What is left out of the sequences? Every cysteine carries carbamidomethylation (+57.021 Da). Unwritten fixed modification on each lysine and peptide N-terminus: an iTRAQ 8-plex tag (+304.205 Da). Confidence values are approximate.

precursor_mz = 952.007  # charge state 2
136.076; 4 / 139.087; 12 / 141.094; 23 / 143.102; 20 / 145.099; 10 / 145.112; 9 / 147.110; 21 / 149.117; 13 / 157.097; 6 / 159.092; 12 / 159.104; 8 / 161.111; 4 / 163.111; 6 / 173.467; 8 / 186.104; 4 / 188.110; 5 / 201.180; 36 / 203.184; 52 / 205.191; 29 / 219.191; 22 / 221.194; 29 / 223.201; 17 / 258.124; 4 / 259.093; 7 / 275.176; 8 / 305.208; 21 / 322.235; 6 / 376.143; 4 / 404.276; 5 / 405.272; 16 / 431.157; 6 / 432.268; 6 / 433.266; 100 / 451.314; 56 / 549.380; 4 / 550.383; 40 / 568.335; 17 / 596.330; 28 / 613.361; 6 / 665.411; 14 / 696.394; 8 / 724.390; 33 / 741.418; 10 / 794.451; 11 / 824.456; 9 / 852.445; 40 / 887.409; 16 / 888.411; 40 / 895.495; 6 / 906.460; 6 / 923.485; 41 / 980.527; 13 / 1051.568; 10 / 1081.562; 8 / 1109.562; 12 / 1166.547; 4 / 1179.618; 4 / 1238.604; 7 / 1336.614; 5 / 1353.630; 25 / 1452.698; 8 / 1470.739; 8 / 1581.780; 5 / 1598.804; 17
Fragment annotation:
* 451.31 = y1
* 550.38 = y2
* 665.41 = y3
* 794.45 = y4
* 980.53 = y5
* 1051.57 = y6
* 1179.62 = y7
* 1470.74 = y9
* 433.27 = b1
* 596.33 = b2
* 724.39 = b3
* 852.45 = b4
* 923.49 = b5
* 1109.56 = b6
* 1238.60 = b7
* 1353.63 = b8
* 1452.70 = b9
* 906.46 = b5-NH3
* 1336.61 = b8-NH3
* 405.27 = a1
* 568.34 = a2
* 696.39 = a3
* 824.46 = a4
* 1081.56 = a6
* 258.12 = internal-AW
* 136.08 = immonium Y
* 159.09 = immonium W
Putative peptide: QYQQAWEDVK
How sure: near certain
Calculated monoisotopic mass: 1902.0097 Da
Backbone bonds with an ion: 9 of 9
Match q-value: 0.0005
Neutral mass: 1901.999 Da
Stretches of unproven order: none

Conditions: Species: Sus scrofa domesticus. The sample: run type: fraction series; strain: Duroc x Landrace x Large White crossbred; material: longissimus dorsi skeletal muscle; multiplexed diets: control (1.31% lysine), lysine deficiency (0.83% lysine), lysine rescue, pooled reference; fraction: 10. The proteins had been digested by trypsin. Measured on Orbitrap Fusion (HCD).